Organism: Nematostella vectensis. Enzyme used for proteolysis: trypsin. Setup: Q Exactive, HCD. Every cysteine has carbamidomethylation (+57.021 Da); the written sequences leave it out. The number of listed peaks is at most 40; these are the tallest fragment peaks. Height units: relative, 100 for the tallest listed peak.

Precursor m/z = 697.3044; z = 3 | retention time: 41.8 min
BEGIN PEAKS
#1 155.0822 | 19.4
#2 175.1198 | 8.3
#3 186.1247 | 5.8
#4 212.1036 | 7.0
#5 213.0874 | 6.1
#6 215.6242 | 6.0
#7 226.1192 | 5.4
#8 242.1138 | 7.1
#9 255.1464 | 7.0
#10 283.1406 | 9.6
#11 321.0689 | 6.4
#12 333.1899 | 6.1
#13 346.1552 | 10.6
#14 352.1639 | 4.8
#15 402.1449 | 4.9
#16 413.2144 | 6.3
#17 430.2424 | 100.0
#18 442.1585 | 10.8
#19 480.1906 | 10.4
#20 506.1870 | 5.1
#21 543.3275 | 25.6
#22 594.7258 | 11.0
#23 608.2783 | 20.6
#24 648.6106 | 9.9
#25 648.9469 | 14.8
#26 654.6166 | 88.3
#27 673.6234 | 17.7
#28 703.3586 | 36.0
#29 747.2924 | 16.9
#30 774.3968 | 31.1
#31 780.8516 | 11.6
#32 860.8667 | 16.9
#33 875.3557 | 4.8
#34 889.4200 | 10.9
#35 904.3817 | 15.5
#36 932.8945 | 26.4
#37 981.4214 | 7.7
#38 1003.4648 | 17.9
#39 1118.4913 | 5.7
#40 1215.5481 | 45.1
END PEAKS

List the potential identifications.
AGPGSCCGKPN(+0.98)NDACLPGTR
ID confidence: 95%
Alternative assignments: -

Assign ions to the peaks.
175.1198 [y(1)], 333.1899 [y(3)], 430.2424 [y(4)], 215.6242 [y(4)++], 543.3275 [y(5)], 703.3586 [y(6)], 774.3968 [y(7)], 889.4200 [y(8)], 1003.4648 [y(9)], 1118.4913 [y(10)], 1215.5481 [y(11)], 608.2783 [y(11)++], 780.8516 [y(14)++], 860.8667 [y(15)++], 904.3817 [y(16)++], 932.8945 [y(17)++], 981.4214 [y(18)++], 654.6166 [y(18)+++], 673.6234 [y(19)+++], 226.1192 [b(3)], 283.1406 [b(4)], 875.3557 [b(9)], 413.2144 [y(4)-NH3], 352.1639 [b(5)-H2O], 255.1464 [a(4)], 155.0822 [int. GP], 186.1247 [int. GK], 212.1036 [int. GPG], 213.0874 [int. PN(+0.98)], 242.1138 [int. PGS], 321.0689 [int. CC], 346.1552 [int. CGK], 402.1449 [int. PGSC], 442.1585 [int. PN(+0.98)ND], 506.1870 [int. CCGK]